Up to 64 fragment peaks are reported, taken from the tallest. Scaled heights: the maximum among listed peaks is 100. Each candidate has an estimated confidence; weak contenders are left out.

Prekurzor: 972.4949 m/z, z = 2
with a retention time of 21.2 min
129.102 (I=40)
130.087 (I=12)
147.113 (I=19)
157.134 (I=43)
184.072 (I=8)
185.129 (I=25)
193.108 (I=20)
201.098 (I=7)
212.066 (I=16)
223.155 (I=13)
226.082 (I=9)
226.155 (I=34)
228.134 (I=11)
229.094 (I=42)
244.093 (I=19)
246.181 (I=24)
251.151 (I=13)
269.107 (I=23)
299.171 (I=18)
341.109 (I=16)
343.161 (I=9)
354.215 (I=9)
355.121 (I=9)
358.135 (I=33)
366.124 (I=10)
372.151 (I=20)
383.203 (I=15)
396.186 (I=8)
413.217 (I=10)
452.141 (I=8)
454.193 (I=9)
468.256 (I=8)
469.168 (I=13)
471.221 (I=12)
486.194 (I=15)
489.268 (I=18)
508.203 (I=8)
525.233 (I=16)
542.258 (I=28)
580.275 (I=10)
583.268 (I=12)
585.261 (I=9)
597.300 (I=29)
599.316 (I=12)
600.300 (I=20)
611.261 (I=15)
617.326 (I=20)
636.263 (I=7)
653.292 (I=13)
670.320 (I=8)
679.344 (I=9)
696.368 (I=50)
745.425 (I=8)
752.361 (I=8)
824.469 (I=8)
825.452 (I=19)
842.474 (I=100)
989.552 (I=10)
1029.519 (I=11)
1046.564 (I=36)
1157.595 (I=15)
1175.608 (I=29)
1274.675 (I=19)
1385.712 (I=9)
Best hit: AINNEQVEGFPKQNEVK, 0.99
Mods: none
Chemical formula: C84H134N24O29
Calculated mass: 1942.9749 Da
Explained intensity: 78%
Backbone bonds with an ion: 14 of 16
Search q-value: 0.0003
Order not fixed by the main ion series: A1-I2, N14-E15
Annotation: 129.102 = y1-H2O, 130.087 = y1-NH3, 147.113 = y1, 157.134 = a2, 185.129 = b2, 201.098 = int(NN-CO), 226.082 = int(NE-H2O), 226.155 = int(PK), 228.134 = int(IN), 229.094 = int(NN), 244.093 = int(NE), 246.181 = y2, 299.171 = b3, 343.161 = int(NEV), 354.215 = int(PKQ), 358.135 = int(NNE), 372.151 = int(NEQ), 396.186 = b4-NH3, 413.217 = b4, 468.256 = int(PKQN), 471.221 = int(INNE), 486.194 = int(NNEQ), 489.268 = y4, 525.233 = b5-NH3, 542.258 = b5, 597.300 = int(PKQNE), 599.316 = y5-H2O, 600.300 = y5-NH3, 617.326 = y5, 653.292 = b6-NH3, 670.320 = b6, 696.368 = int(PKQNEV), 745.425 = y6, 752.361 = b7-NH3, 824.469 = y7-H2O, 825.452 = y7-NH3, 842.474 = y7, 989.552 = y8, 1046.564 = y9, 1157.595 = y10-H2O, 1175.608 = y10, 1274.675 = y11, 1385.712 = y12-NH3

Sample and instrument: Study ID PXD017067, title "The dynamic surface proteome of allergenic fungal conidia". Experimental condition: organism: Alternaria alternata; material: resting conidia. Peptides were generated by digestion with trypsin. MS used: Q Exactive.